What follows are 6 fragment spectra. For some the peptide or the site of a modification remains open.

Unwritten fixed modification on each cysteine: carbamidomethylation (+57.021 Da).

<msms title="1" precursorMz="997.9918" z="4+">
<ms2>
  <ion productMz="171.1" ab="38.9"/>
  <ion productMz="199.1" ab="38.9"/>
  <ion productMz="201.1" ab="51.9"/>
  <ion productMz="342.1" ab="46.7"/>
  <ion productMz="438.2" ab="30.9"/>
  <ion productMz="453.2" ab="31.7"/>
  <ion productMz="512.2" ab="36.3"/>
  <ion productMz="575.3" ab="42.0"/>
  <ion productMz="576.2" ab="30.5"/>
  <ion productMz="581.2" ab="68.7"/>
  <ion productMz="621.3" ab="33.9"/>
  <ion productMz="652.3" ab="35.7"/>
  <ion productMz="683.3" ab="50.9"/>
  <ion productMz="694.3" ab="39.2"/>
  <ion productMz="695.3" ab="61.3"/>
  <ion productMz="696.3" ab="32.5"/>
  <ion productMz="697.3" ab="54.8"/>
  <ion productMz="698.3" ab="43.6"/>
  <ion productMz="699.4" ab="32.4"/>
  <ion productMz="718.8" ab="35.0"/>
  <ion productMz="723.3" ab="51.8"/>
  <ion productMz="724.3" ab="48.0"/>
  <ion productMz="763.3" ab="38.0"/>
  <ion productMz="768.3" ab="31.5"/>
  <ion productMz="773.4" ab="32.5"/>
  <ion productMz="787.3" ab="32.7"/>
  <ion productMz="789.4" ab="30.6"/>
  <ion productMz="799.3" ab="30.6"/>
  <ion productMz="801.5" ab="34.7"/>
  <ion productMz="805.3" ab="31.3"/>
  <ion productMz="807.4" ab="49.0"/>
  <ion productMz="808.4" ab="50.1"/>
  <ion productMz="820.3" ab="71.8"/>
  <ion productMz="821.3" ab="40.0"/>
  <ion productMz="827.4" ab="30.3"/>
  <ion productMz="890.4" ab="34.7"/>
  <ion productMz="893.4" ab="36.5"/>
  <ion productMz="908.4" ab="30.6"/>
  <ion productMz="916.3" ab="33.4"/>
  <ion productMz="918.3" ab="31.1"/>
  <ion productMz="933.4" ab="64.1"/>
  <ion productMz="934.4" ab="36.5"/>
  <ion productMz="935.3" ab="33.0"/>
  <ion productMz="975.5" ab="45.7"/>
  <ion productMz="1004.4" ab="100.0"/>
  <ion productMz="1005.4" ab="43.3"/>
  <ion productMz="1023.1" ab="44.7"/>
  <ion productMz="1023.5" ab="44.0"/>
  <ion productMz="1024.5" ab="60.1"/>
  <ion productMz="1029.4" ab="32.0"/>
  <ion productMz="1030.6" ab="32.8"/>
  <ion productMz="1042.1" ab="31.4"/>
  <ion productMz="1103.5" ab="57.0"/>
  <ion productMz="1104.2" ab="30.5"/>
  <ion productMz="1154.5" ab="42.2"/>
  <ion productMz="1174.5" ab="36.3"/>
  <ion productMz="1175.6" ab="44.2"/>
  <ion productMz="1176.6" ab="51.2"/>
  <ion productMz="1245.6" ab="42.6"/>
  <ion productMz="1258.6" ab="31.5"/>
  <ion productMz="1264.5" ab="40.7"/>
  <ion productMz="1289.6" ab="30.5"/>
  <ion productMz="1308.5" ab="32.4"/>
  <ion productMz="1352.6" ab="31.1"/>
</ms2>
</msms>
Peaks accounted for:
y4 438.2
y5 +H 575.3
y7 +TS 763.3
y8 +G 820.3
y9 +I 933.4
y10 +A 1004.4
y11 +V 1103.5
y12 +A 1174.5
b2 +LS 201.1
b4 +HD 453.2
b5 +Q 581.2
b6 +L 694.3
b7 +L 807.4
b8 +T 908.4
b9 +D 1023.5
b9++ 512.2
b18++ 1030.6
b22++ 1258.6
y8 13C 821.3
y9 13C 934.4
y10 13C 1005.4
Potential peptides:
1) LSHDQLLTDPDEAVQFVEQTQVDALAVAIGTSHGAYK plus a sodium ion in place of a proton (+21.982 Da), site not determined - probable, 90%
Taxon: Trichodesmium erythraeum

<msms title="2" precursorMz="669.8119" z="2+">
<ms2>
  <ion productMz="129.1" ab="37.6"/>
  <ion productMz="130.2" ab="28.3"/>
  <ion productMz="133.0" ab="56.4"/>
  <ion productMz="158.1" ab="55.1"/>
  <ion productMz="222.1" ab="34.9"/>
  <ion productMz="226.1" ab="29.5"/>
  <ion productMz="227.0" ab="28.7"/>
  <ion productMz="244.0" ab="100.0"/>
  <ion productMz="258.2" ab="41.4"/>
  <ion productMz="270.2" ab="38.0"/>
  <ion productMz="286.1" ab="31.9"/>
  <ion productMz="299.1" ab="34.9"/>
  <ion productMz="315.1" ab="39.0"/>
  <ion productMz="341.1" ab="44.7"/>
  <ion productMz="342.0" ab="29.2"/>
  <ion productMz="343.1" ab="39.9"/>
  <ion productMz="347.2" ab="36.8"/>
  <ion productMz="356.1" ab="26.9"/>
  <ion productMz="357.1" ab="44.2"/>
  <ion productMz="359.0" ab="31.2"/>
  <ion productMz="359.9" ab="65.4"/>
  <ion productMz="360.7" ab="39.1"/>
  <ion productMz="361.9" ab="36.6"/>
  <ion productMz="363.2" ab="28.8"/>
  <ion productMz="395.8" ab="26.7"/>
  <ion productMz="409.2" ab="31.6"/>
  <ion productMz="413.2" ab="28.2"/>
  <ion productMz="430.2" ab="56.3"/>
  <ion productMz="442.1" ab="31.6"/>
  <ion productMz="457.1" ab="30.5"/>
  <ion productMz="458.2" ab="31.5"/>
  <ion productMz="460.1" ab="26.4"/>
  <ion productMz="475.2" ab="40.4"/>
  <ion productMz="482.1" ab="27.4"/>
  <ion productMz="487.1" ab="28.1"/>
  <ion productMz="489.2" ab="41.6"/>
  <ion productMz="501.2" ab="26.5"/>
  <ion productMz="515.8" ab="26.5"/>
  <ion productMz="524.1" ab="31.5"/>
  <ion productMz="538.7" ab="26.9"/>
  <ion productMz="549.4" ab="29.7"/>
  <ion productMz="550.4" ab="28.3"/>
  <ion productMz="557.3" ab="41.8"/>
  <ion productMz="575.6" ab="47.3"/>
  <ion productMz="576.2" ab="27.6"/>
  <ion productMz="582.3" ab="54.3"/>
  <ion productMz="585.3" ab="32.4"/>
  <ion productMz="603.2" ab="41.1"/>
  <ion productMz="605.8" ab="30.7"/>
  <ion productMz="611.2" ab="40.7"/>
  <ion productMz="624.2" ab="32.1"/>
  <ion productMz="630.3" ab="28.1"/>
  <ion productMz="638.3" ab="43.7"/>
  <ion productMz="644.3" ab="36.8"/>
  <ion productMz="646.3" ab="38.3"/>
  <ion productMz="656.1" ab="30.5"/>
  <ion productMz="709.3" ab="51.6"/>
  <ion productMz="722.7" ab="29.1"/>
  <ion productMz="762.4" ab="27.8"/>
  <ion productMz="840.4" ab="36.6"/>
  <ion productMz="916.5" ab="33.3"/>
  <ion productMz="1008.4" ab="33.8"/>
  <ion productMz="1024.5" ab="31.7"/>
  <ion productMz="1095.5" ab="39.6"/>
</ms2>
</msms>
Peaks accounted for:
y3 +AEK 347.2
y4 +Q 475.2
y5 +Y 638.3
y6 +A 709.3
y9 +DSL 1024.5
y10 +A 1095.5
b2 +N[Deamidated]Q 244.0
b3 +A 315.1
b4 +D 430.2
b6 +SL 630.3
y1-H2O 129.1
b2-H2O 226.1
b4-NH3 413.2
Potential peptides:
1) N[Deamidated]QADSLAYQAEK - favoured, 80%
2) NQ[Deamidated]ADSLAYQAEK - outside chance, 20%
Taxon: Trichodesmium erythraeum

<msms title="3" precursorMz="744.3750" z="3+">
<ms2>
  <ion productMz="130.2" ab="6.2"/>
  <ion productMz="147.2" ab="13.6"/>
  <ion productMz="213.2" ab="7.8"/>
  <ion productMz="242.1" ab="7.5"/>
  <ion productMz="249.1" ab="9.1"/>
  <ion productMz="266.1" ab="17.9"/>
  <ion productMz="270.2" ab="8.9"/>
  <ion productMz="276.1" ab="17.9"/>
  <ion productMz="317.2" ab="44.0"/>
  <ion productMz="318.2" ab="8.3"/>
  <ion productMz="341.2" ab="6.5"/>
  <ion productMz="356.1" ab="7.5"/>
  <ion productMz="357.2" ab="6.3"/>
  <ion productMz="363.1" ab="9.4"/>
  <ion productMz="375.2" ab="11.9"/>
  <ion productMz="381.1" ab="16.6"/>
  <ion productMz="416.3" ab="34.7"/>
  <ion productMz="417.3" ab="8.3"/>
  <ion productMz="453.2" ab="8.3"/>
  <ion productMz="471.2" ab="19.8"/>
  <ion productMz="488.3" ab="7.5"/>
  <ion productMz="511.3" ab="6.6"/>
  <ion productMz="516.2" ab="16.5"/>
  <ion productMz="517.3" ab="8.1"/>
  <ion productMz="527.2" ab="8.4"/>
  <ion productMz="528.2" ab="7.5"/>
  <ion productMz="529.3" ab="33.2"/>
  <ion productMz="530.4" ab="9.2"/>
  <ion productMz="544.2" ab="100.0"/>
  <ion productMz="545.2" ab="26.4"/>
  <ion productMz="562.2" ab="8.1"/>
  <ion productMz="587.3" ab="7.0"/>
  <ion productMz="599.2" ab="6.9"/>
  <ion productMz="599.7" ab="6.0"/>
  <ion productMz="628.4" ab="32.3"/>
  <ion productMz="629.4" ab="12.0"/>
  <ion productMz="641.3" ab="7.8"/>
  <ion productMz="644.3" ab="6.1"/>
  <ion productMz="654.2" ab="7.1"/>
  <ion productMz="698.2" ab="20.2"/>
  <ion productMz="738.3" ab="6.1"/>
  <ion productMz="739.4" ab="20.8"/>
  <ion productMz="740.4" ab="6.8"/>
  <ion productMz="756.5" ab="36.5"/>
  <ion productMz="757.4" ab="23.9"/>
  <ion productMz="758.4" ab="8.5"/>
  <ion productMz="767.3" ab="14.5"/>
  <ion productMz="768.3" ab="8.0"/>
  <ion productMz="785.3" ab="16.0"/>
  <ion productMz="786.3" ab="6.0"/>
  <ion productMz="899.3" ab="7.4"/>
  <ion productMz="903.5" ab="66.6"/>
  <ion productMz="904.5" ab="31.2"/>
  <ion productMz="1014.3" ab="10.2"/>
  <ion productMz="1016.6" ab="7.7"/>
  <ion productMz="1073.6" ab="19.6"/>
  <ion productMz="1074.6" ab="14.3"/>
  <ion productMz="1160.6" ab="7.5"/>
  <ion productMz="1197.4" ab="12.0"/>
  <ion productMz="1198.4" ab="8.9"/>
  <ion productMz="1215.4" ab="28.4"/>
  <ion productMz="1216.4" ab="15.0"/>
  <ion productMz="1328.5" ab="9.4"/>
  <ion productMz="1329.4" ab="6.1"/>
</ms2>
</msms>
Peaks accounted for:
y1 +K 147.2
y3 +GL 317.2
y4 +V 416.3
y5 +L 529.3
y6 +V 628.4
y7 +Q 756.5
y8 +F 903.5
y9 +L 1016.6
y10 +G 1073.6
y11 +S 1160.6
b2 +HQ 266.1
b3 +D 381.1
b4 +Y 544.2
b5 +P 641.3
b6 +G 698.2
b7 +S 785.3
b8 +N 899.3
b9 +N[Deamidated] 1014.3
b12 +GSG 1215.4
b13 +L 1328.5
y2-H2O 242.1
y5-H2O 511.3
y7-NH3 739.4
b2-NH3 249.1
b3-H2O 363.1
b12-H2O 1197.4
b12-H2O++ 599.2
b10-H2O++ or b4-NH3 527.2
b7-H2O or y15++ 767.3
y4 13C 417.3
y5 13C 530.4
b4 13C 545.2
y6 13C 629.4
y7-NH3 13C 740.4
b7 13C 786.3
y8 13C 904.5
y10 13C 1074.6
b12-H2O 13C 1198.4
b12 13C 1216.4
b13 13C 1329.4
Potential peptides:
1) HQDYPGSNN[Deamidated]GSGLFQVLVGLK - probable, 95%
Bond coverage: 18 of 20
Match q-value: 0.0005
Taxon: Trichodesmium erythraeum

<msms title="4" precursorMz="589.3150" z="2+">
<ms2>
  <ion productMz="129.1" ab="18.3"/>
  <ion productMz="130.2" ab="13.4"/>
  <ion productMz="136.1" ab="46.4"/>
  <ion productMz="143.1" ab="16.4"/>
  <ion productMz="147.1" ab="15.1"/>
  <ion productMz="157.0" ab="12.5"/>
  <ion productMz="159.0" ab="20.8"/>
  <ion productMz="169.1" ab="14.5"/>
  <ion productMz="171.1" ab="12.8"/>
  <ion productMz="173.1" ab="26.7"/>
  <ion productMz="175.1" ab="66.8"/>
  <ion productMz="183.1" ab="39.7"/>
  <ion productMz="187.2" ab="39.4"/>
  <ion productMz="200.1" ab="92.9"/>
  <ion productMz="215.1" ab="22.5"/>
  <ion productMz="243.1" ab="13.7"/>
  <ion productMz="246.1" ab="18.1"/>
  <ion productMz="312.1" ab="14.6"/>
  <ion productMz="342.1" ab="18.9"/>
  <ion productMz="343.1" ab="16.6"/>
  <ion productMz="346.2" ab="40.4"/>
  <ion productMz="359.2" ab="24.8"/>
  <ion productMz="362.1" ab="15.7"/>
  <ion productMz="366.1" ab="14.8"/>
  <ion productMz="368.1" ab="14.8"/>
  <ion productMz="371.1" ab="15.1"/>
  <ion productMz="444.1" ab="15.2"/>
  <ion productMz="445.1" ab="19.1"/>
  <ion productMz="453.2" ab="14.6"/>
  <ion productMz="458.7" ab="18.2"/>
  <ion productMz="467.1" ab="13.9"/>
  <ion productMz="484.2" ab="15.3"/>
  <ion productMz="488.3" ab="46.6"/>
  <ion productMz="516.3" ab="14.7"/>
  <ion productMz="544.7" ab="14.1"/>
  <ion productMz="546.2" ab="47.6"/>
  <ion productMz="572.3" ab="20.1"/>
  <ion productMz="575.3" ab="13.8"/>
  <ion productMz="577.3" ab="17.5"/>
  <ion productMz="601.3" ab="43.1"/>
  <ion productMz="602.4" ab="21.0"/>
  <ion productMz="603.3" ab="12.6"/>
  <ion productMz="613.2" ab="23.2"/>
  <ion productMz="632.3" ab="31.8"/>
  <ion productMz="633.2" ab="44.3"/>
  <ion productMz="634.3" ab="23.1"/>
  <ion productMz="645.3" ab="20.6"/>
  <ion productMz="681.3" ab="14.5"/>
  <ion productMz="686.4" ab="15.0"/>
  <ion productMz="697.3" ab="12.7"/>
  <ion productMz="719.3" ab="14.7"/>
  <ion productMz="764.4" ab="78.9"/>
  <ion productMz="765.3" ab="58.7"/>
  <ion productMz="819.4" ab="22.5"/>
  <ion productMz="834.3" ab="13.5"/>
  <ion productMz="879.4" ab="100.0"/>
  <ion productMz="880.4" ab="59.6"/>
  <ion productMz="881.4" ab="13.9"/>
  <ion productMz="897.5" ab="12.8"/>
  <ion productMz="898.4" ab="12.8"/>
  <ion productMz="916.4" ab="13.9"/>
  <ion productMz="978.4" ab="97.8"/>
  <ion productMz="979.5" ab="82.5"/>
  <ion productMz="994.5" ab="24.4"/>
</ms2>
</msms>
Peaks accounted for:
y1 +R 175.1
y2 +A 246.1
y3 +L 359.2
y4 +E 488.3
y5 +I 601.3
y6 +Y 764.4
y7 +N[Deamidated] 879.4
y8 +V 978.4
b2 +AQ 200.1
b5 +VN[Deamidated]Y 577.3
b7 +IE 819.4
y1-H2O 157.0
b2-NH3 183.1
imm(Y) 136.1
y5 13C 602.4
y7 13C 880.4
Potential peptides:
1) AQVN[Deamidated]YIELAR - secure, 98%
Bond coverage: 8 of 9
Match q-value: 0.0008
Taxon: Trichodesmium erythraeum

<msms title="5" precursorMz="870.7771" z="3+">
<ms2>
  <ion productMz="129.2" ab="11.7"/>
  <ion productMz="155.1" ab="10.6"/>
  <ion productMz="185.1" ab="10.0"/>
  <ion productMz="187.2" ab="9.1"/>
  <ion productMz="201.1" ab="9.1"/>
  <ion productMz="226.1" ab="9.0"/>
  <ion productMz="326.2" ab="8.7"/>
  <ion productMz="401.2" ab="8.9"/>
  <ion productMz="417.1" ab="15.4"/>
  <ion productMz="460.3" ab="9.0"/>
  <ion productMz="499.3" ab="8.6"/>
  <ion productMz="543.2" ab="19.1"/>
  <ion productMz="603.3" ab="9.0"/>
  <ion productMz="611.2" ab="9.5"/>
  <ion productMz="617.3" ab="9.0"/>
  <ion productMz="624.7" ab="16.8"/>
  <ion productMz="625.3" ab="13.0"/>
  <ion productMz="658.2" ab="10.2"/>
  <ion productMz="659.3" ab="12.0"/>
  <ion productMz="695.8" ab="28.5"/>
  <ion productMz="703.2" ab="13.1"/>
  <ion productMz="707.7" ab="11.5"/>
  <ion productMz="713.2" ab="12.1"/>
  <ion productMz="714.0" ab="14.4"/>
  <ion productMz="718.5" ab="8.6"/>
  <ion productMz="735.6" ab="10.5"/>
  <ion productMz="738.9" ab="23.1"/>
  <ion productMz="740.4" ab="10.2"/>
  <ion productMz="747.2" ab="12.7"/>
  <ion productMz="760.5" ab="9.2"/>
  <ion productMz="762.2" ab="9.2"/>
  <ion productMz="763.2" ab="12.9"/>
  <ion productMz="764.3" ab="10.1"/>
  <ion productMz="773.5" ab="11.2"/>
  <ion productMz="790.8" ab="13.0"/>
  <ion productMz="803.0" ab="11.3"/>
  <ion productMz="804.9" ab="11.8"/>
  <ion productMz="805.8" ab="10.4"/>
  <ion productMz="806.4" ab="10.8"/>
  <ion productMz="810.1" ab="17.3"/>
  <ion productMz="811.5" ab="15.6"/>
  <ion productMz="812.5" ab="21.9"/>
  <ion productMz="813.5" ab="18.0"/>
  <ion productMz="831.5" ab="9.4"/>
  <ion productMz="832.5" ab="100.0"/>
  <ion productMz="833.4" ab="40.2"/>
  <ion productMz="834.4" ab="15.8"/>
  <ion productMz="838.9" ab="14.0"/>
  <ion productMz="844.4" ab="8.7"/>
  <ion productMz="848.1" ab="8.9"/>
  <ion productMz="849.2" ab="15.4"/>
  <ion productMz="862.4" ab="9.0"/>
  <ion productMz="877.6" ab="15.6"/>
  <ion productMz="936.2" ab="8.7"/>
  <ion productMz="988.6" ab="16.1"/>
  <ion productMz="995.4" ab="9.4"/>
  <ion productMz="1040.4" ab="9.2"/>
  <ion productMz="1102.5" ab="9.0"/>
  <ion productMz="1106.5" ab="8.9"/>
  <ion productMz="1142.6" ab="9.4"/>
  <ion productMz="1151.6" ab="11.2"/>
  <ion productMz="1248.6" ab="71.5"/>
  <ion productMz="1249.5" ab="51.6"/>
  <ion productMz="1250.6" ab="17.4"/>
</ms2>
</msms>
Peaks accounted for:
y7 832.5
y10 +GFD 1151.6
y11 +P 1248.6
y11++ 624.7
b4 460.3
b7 +DN[Deamidated]G 747.2
b9 +KI 988.6
b10 +N 1102.5
y7 13C 833.4
y11 13C 1249.5
Potential peptides:
1) KTETDN[Deamidated]GKINFIPGFDPYIGNIR - favoured, 80%

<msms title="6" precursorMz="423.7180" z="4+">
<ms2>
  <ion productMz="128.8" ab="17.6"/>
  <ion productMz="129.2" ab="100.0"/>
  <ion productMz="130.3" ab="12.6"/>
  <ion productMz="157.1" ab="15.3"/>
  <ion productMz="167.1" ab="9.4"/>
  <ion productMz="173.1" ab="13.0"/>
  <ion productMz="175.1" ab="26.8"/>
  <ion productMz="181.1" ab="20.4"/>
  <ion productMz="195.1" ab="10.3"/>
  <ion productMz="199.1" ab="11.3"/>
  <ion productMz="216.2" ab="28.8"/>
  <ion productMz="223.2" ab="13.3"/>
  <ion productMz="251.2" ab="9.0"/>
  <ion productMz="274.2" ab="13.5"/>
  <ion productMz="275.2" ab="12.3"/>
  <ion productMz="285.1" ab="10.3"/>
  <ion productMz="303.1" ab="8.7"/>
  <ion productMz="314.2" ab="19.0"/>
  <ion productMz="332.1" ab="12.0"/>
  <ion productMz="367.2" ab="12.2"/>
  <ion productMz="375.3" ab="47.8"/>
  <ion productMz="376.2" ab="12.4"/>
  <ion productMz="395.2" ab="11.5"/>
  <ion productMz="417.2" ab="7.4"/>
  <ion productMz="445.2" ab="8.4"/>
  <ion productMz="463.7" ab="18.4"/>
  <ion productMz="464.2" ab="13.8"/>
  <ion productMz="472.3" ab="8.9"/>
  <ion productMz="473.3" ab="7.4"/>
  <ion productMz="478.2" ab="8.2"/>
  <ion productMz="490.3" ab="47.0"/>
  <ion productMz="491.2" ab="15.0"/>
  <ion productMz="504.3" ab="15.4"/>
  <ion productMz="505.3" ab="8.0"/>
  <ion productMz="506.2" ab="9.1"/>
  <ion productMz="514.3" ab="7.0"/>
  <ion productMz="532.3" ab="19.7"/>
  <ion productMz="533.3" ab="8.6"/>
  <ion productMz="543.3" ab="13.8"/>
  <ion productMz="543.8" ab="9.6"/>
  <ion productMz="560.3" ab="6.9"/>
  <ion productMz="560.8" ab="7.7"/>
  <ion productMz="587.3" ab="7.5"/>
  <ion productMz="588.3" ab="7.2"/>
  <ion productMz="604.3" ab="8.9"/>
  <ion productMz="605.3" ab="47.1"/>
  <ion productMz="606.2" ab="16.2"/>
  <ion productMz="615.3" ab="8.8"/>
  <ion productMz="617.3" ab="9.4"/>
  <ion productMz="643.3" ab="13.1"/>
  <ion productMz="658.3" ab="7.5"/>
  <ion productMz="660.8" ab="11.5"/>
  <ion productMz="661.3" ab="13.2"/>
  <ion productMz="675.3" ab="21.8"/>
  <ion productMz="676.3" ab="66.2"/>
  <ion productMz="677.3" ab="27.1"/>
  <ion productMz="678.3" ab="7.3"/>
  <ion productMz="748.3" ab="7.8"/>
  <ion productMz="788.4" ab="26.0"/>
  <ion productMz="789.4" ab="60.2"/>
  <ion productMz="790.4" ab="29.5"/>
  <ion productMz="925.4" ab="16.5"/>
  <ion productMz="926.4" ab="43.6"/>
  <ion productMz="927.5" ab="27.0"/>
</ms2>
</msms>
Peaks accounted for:
y1 +R 175.1
y2 +V 274.2
y3 +T 375.3
y4 +D 490.3
y5 +N[Deamidated] 605.3
y6 +A 676.3
y7 +I 789.4
y7++ 395.2
y8 +H 926.4
y8++ 463.7
y9++ +H 532.3
y10++ +G 560.8
y11++ +L 617.3
y12++ +S 660.8
b2 +GV 157.1
y5-H2O 587.3
y6-H2O 658.3
b8-H2O 748.3
a2 129.2
a3 216.2
y3 13C 376.2
y4 13C 491.2
y5 13C 606.2
y6 13C 677.3
y7 13C 790.4
y8 13C 927.5
Potential peptides:
1) GVSQSLGHHIAN[Deamidated]DTVR - secure, 98%
Bond coverage: 13 of 15
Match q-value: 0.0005
Taxon: Trichodesmium erythraeum

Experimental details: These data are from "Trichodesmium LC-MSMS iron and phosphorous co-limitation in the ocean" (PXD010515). Organism: Trichodesmium erythraeum IMS101. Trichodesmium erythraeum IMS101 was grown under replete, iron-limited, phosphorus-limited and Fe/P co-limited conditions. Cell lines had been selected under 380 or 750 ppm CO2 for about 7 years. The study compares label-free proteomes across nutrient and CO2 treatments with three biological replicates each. Experimental condition: strain: IMS101. Protease used: trypsin. Data acquired on Orbitrap Fusion. Fragment m/z values are accurate only to about 0.5.